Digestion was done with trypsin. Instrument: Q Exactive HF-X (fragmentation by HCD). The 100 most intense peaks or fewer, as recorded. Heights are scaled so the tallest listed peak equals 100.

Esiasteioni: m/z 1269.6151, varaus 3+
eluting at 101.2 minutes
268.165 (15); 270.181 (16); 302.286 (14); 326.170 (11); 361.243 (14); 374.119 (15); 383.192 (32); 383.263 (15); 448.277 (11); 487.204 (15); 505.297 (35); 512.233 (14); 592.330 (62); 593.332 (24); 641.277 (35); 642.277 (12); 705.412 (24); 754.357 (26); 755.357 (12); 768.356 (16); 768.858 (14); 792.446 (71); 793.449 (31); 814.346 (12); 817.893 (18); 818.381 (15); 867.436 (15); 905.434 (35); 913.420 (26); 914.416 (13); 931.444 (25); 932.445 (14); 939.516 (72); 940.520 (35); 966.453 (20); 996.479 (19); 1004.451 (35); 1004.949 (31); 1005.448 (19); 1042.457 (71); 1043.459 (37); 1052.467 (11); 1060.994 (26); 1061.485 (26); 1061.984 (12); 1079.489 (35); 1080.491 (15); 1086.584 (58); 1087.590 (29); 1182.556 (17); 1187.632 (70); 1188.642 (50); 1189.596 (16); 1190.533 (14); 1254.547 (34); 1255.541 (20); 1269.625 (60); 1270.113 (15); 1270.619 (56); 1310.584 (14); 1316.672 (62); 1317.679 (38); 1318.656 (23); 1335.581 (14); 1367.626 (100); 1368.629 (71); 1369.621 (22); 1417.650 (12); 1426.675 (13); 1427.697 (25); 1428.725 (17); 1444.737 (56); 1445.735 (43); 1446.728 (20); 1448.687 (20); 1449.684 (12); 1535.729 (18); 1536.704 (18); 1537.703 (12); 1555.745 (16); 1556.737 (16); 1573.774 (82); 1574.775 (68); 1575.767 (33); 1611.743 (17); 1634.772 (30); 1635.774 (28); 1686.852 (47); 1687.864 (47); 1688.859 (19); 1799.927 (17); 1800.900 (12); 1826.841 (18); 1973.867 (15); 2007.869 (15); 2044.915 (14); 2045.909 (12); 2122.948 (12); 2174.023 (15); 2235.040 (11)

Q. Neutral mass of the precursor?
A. 3805.823 Da, calculated as (m/z − 1.00728) × 3.

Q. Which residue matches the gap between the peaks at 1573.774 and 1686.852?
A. Peak-to-peak difference 113.078; matches leucine or isoleucine (L/I), residue mass 113.084.

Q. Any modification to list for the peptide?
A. No.

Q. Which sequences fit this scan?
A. {"GETNQFHVEPDLPAVDEELLEQETFFSLSGSITK": 0.99}

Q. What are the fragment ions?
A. 361.243 y3 +ITK, 448.277 y4 +S, 505.297 y5 +G, 592.330 y6 +S, 705.412 y7 +L, 792.446 y8 +S, 939.516 y9 +F, 1086.584 y10 +F, 1187.632 y11 +T, 1316.672 y12 +E, 1444.737 y13 +Q, 1573.774 y14 +E, 1686.852 y15 +L, 1799.927 y16 +L, 814.346 b7, 913.420 b8 +V, 1042.457 b9 +E, 1254.547 b11 +PD, 1367.626 b12 +L, 1535.729 b14 +PA, 768.356 b14²⁺, 1634.772 b15 +V, 817.893 b15²⁺, 2007.869 b18 +DEE, 1004.451 b18²⁺, 1060.994 b19²⁺ +L, 1310.584 b23²⁺, 1427.697 y13-NH3, 1555.745 y14-H2O, 1556.737 y14-NH3, 1052.467 b19-NH3²⁺, 268.165 int PAV, 326.170 int VEP, 374.119 int DEE, 383.192 int PAVD, 487.204 int DEEL, 512.233 int PAVDE, 593.332 int PDLPAV, 641.277 int PAVDEE, 642.277 int PAVDEE isotope, 768.858 b14²⁺ isotope, 793.449 y8 isotope, 914.416 b8 isotope, 940.520 y9 isotope, 1004.949 b18²⁺ isotope, 1005.448 b18²⁺ 2nd isotope, 1043.459 b9 isotope, 1087.590 y10 isotope, 1188.642 y11 isotope, 1255.541 b11 isotope, 1317.679 y12 isotope, 1368.629 b12 isotope, 1369.621 b12 2nd isotope, 1445.735 y13 isotope, 1446.728 y13 2nd isotope, 1574.775 y14 isotope, 1575.767 y14 2nd isotope, 1635.774 b15 isotope, 1687.864 y15 isotope, 1688.859 y15 2nd isotope

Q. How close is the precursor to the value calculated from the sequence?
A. The calculated m/z is 1269.6143, so the error is +0.6 ppm.